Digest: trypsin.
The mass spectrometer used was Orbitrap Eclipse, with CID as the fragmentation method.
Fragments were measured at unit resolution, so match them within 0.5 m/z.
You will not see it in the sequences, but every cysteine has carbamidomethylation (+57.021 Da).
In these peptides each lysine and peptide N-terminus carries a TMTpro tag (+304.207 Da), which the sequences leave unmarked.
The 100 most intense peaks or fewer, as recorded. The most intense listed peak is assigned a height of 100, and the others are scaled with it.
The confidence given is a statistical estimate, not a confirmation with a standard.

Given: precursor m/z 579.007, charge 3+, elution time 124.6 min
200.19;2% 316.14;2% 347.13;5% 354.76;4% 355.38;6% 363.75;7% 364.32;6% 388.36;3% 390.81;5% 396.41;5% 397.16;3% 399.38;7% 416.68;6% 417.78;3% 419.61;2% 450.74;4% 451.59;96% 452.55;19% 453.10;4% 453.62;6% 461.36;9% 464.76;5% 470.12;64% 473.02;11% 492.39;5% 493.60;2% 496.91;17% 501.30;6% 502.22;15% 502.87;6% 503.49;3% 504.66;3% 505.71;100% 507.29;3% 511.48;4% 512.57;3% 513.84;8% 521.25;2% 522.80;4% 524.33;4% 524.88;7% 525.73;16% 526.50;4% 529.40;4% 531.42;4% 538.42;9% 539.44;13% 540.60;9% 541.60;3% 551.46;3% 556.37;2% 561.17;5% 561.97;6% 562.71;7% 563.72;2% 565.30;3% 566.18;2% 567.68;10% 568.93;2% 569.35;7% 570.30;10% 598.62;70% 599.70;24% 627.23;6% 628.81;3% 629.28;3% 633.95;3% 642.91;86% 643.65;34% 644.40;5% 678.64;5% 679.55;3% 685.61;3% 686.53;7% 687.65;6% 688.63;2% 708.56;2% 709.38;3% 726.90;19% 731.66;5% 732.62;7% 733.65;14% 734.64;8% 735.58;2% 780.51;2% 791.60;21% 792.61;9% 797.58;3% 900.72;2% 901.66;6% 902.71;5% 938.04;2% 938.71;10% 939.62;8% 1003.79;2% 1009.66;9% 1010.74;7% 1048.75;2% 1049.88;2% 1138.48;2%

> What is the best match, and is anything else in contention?
FPELFAQFK
Confidence in the match: confident, 99%

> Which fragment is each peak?
y1 (451.59) | b5 2+ (470.12) | y5 2+ (473.02) | b6 2+ (505.71) | y2 (598.62) | y2 13C (599.70) | b3 (678.64) | b3 13C (679.55) | y3 (726.90) | b4 (791.60) | b4 13C (792.61) | y4 (797.58) | b5 (938.71) | b6 (1009.66) | b6 13C (1010.74)